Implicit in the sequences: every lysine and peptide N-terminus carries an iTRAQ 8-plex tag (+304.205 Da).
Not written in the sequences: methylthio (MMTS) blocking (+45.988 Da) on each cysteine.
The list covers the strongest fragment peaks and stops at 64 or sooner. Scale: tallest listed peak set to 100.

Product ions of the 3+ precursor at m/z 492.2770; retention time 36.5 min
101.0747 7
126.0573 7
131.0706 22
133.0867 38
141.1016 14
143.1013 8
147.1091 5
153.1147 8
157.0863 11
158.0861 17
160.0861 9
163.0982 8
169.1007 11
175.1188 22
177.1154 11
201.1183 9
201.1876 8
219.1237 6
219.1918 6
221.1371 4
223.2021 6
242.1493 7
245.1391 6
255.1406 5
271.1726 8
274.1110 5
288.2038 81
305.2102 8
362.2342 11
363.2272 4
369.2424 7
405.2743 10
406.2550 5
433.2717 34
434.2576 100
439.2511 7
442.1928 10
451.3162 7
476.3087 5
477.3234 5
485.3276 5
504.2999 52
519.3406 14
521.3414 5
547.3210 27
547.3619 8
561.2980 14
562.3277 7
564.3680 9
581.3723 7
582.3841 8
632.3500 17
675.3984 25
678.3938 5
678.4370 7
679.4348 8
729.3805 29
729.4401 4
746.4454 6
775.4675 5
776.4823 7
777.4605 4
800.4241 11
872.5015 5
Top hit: EIQAPASADIR, 0.99
Molecular formula: C56[13C]7H107N18[15N]O21 | Calculated mass: 1473.8094 Da | Intensity explained: 39% | Bond coverage: 6 of 10 | Protein: U3 small nucleolar RNA-interacting protein 2 (RRP9, O43818) | Protein positions: 130-140 | Species: Homo sapiens | Observed mass: 1473.809 Da | Order taken from the database: I2-Q3, P5-A6, S7-D9
Labelled peaks:
101.0747 7 ?
126.0573 7 ?
131.0706 22 ?
133.0867 38 ?
141.1016 14 ?
143.1013 8 ?
147.1091 5 ?
153.1147 8 ?
157.0863 11 ?
158.0861 17 ?
160.0861 9 ?
163.0982 8 ?
169.1007 11 ?
175.1188 22 y1
177.1154 11 ?
201.1183 9 ?
201.1876 8 ?
219.1237 6 ?
219.1918 6 ?
221.1371 4 ?
223.2021 6 ?
242.1493 7 ?
245.1391 6 ?
255.1406 5 ?
271.1726 8 y2-NH3
274.1110 5 ?
288.2038 81 y2
305.2102 8 intact tag
362.2342 11 ?
363.2272 4 ?
369.2424 7 ?
405.2743 10 ?
406.2550 5 a1
433.2717 34 ?
434.2576 100 b1
439.2511 7 ?
442.1928 10 PASAD internal
451.3162 7 ?
476.3087 5 ?
477.3234 5 ?
485.3276 5 ?
504.2999 52 ?
519.3406 14 a2
521.3414 5 ?
547.3210 27 ?
547.3619 8 ?
561.2980 14 y5
562.3277 7 ?
564.3680 9 ?
581.3723 7 ?
582.3841 8 ?
632.3500 17 ?
675.3984 25 b3
678.3938 5 ?
678.4370 7 ?
679.4348 8 ?
729.3805 29 y7
729.4401 4 ?
746.4454 6 b4
775.4675 5 ?
776.4823 7 ?
777.4605 4 ?
800.4241 11 y8
872.5015 5 ?

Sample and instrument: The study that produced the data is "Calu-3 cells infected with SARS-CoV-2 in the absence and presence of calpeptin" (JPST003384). Taxonomy: Homo sapiens. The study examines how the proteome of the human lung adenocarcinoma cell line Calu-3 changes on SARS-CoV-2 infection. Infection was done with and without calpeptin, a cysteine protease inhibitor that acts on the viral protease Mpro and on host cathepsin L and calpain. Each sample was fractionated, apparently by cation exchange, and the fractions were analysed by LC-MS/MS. Conditions of this sample: strain: Calu-3; material: cells. The protease used was trypsin. The mass spectrometer was TripleTOF 5600.